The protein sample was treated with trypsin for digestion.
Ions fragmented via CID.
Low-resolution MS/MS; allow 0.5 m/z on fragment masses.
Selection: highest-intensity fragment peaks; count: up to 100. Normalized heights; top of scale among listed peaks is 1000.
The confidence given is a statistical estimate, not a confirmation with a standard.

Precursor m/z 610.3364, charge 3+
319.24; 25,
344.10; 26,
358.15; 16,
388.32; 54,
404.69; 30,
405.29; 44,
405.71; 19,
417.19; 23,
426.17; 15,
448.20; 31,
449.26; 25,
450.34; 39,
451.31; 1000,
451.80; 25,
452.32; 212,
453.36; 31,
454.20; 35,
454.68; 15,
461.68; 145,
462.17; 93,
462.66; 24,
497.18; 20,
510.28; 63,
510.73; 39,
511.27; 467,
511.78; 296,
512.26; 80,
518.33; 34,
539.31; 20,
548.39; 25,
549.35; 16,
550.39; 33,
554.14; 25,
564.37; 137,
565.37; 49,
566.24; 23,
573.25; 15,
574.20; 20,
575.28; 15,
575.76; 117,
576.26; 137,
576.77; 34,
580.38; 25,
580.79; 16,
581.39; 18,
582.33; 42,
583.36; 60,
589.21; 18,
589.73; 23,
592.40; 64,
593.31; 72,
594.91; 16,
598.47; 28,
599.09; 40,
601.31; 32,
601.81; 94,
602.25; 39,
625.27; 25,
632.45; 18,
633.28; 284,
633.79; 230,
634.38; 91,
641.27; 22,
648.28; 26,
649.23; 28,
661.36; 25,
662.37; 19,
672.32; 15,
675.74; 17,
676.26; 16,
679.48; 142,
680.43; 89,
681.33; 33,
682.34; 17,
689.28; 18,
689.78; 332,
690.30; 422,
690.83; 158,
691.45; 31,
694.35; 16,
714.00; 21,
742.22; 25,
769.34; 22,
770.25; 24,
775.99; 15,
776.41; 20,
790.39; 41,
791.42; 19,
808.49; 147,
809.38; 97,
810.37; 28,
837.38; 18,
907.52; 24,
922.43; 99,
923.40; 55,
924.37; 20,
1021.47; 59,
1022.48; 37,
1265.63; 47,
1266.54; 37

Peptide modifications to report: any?
Yes (a TMTpro tag on the N-terminus, oxidation on M2 and a TMTpro tag on K10).

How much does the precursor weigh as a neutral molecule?
Computed: 1827.987 Da. Method: (m/z − 1.00728) × 3.

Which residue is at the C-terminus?
It is lysine (K).

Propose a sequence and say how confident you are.
[TMTpro]-NM[Oxidation]QDLVEDLK[TMTpro] - 99%

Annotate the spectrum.
451.31 [y1], 461.68 [b5++], 511.27 [b6++ or y6++], 564.37 [y2], 565.37 [y2 13C], 576.26 [b7++], 633.28 [b8++], 679.48 [y3], 690.30 [b9++], 808.49 [y4], 907.52 [y5], 922.43 [b5], 923.40 [b5 13C], 1021.47 [b6], 1022.48 [b6 13C], 1265.63 [b8], 1266.54 [b8 13C]

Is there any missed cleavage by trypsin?
Missed cleavages: none.

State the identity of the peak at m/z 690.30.
m/z: 690.30 | Ion: b9++ | Description: the first 9 residues (NMQDLVEDL), charge 2+

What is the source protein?
Keratin, type II cytoskeletal 6B (KRT6B, P04259), residues 241 to 250; the same sequence is also encoded elsewhere (other genes: 1).